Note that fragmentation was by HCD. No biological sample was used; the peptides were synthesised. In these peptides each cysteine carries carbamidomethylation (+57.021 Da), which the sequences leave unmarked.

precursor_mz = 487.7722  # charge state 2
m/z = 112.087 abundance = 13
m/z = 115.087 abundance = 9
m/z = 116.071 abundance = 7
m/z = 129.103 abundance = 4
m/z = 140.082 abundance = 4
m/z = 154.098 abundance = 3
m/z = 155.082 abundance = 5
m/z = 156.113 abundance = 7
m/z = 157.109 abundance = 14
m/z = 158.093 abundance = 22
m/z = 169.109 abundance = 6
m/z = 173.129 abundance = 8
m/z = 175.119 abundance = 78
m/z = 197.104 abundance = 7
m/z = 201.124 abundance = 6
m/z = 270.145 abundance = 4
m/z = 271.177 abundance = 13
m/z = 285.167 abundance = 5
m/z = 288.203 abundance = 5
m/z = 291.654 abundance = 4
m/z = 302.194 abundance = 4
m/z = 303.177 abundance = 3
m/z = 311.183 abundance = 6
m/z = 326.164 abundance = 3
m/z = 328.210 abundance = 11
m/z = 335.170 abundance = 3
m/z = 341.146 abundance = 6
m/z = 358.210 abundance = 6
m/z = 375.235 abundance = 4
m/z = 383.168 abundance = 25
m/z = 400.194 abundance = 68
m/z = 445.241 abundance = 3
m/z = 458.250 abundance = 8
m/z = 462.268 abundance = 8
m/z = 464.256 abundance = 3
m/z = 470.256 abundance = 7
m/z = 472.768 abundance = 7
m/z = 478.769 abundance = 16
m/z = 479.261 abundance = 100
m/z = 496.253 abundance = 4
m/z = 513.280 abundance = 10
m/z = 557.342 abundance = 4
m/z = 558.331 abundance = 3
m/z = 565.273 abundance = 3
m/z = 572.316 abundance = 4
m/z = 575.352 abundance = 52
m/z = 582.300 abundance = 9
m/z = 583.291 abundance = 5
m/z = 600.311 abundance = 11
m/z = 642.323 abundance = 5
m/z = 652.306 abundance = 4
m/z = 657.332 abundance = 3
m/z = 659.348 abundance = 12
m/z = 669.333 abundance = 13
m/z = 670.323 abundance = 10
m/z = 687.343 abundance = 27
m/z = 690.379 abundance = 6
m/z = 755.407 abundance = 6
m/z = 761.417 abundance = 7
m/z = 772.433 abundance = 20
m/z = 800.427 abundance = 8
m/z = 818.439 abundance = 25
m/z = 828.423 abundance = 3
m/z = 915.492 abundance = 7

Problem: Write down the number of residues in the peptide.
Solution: It contains 9 residues.

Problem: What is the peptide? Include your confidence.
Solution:
1) RGADLSSLR: 0.99

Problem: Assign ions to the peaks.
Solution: precursor-NH3(2+) = 479.261; y1 = 175.119; b4 = 400.194; y5 = 575.352; b7 = 687.343; b4-NH3 = 383.168; y8 = 818.439; y1-NH3 = 158.093; a8 = 772.433; precursor-H2O(2+) = 478.769; y1-H2O = 157.109; y2-NH3 = 271.177; b7-H2O = 669.333; immonium R-NH3 = 112.087; a7 = 659.348; b6 = 600.311; b7-NH3 = 670.323; b5 = 513.280; b6-H2O = 582.300; internal-LS-CO = 173.129; y4 = 462.268; b8 = 800.427; b2-NH3 = 197.104; y7 = 761.417; internal-LS = 201.124; y6 = 690.379; y3-NH3 = 358.210; y2 = 288.203; b3 = 285.167; b5-NH3 = 496.253; b6-H2O(2+) = 291.654; a6 = 572.316; y3 = 375.235; y5-H2O = 557.342; b7-H2O(2+) = 335.170; y4-NH3 = 445.241; y5-NH3 = 558.331

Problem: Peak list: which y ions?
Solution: y1, y2, y3, y4, y5, y6, y7 and y8.

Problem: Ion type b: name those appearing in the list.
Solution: b3, b4, b5, b6, b7 and b8.

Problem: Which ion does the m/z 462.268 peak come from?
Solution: The m/z 462.268 peak is y4, meaning the last 4 residues (SSLR), charge 1+.